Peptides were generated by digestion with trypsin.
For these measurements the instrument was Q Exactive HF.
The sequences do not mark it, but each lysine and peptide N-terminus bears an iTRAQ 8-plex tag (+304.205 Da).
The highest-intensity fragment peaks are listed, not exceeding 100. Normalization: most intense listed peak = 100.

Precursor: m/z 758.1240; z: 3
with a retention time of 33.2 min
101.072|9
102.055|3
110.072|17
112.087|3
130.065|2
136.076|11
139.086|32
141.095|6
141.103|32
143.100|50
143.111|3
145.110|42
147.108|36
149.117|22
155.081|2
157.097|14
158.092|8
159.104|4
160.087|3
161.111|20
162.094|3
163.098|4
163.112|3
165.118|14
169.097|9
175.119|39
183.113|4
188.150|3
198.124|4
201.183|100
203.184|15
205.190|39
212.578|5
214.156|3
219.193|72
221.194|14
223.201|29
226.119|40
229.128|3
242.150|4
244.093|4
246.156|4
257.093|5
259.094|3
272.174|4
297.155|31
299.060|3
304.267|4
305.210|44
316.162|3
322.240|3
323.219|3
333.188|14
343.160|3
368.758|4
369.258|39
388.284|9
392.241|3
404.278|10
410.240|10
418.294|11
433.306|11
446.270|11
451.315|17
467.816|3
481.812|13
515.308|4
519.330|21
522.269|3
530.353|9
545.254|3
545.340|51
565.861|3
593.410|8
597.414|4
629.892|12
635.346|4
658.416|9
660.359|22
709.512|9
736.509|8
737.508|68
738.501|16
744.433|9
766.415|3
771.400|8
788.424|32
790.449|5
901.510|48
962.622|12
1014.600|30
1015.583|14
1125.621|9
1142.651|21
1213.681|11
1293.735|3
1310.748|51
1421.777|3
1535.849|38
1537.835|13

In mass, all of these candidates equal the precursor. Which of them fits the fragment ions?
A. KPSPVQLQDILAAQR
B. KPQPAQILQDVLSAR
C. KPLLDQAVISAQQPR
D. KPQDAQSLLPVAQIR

It's B: KPQPAQILQDVLSAR. Tally of matched b and y ions: 4 for A, 19 for B, 5 for C and 7 for D.

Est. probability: 99%
Ions assigned: {"101.07": "immonium Q", "112.09": "immonium R-NH3", "158.09": "y_1-NH3", "175.12": "y_1", "229.13": "y_2-NH3", "246.16": "y_2", "297.16": "int. QPA", "305.21": "cleaved tag", "316.16": "y_3-NH3", "333.19": "y_3", "343.16": "int. QDV", "369.26": "b_1++", "410.24": "int. PAQI", "446.27": "y_4", "481.81": "b_3++", "522.27": "int. PQPAQ", "545.34": "y_5", "565.86": "b_5++", "629.89": "b_6++", "635.35": "int. PQPAQI", "660.36": "y_6", "709.51": "a_1", "737.51": "b_1", "771.40": "y_7-NH3", "788.42": "y_7", "901.51": "y_8", "962.62": "b_3", "1014.60": "y_9", "1125.62": "y_10-NH3", "1142.65": "y_10", "1213.68": "y_11", "1310.75": "y_12", "1421.78": "y_13-NH3", "1535.85": "y_14"}